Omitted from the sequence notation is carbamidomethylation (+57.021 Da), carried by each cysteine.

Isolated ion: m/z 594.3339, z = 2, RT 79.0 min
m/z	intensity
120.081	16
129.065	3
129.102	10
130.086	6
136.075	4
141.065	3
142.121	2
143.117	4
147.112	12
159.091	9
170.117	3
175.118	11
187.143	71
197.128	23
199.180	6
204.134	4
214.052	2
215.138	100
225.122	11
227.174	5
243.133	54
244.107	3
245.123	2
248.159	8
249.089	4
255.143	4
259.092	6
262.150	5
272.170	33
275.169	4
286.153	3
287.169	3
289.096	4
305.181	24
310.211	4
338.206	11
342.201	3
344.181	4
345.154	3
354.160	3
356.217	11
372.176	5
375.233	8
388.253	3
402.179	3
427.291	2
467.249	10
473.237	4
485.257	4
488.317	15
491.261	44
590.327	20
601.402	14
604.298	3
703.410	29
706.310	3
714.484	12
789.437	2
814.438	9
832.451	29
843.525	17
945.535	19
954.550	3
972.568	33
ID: ELLELVWGTK (near certain, 99%)
Modified residues: none | Precursor error: -5.5 ppm | Share of listed intensity explained: 56% | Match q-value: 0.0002 | Neutral mass: 1186.653 Da | Order taken from the database: E1-L2
Peaks accounted for:
| m/z | ion |
|---|---|
| 129.10 | y1-H2O |
| 130.09 | y1-NH3 |
| 147.11 | y1 |
| 159.09 | immonium W |
| 199.18 | int LL-CO |
| 215.14 | a2 |
| 225.12 | b2-H2O |
| 227.17 | int LL |
| 243.13 | b2 |
| 244.11 | int WG |
| 248.16 | y2 |
| 286.15 | int VW |
| 287.17 | y3-H2O |
| 305.18 | y3 |
| 338.21 | b3-H2O |
| 342.20 | int ELV |
| 345.15 | int WGT |
| 356.22 | b3 |
| 467.25 | b4-H2O |
| 485.26 | b4 |
| 491.26 | y4 |
| 590.33 | y5 |
| 703.41 | y6 |
| 814.44 | y7-H2O |
| 832.45 | y7 |
| 945.54 | y8 |

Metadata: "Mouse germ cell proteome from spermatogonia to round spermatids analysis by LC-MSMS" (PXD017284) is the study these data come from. Species of origin: Mus musculus. Digestion enzyme: trypsin. Instrument and fragmentation method: Q Exactive HF, HCD.